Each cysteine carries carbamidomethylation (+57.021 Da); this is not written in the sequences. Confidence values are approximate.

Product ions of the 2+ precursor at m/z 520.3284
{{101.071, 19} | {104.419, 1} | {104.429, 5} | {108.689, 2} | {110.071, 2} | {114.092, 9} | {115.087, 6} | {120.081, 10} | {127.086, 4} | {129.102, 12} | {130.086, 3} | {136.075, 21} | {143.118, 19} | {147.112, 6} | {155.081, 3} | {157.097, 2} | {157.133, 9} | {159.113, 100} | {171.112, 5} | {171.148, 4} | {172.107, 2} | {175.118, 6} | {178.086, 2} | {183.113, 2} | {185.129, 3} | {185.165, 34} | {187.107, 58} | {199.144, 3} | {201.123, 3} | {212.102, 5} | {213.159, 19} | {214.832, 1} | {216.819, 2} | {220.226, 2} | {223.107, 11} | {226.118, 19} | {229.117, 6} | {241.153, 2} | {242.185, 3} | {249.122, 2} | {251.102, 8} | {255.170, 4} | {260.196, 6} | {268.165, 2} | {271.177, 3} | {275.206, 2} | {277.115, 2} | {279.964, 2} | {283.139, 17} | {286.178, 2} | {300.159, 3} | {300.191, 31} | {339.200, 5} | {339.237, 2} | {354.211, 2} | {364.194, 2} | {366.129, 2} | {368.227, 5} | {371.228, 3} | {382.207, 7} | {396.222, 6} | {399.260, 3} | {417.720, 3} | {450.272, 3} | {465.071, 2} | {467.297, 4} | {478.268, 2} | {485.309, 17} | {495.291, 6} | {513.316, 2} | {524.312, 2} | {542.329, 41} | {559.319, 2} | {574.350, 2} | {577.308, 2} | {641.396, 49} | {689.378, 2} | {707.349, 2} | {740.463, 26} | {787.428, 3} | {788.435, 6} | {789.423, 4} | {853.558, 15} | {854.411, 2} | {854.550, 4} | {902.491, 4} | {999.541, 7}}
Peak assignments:
147.11,y1 +K
260.20,y2 +L
485.31,y4 +PQ
542.33,y5 +G
641.40,y6 +V
740.46,y7 +V
853.56,y8 +I
187.11,b2 +SV
300.19,b3 +I
399.26,b4 +V
129.10,y1-H2O
130.09,y1-NH3
242.19,y2-H2O
371.23,y3-NH3
467.30,y4-H2O
159.11,a2
127.09,GP-CO internal
155.08,GP internal
157.10,VG internal
171.15,VV-CO internal
185.17,VI-CO internal
199.14,VV internal
213.16,VI internal
226.12,PQ internal
283.14,GPQ internal
339.20,PQL internal
382.21,VGPQ internal
396.22,GPQL internal
101.07,imm(Q)
First choice: SVIVVGPQLK [near certain, 99%]
Modifications: none; Monoisotopic mass: 1038.6437 Da; Mass error: -1.4 ppm; Bond coverage: 7 of 9; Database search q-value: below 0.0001; Measured neutral mass: 1038.642 Da

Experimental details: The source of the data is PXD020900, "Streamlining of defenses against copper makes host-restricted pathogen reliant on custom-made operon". Biological source: Bordetella bronchiseptica. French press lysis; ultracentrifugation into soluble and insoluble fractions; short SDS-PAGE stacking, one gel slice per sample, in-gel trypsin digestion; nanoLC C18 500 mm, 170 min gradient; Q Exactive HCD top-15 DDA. The sample: material: cells; medium: Stainer-Scholte medium. Protease used: trypsin. Spectra from Q Exactive.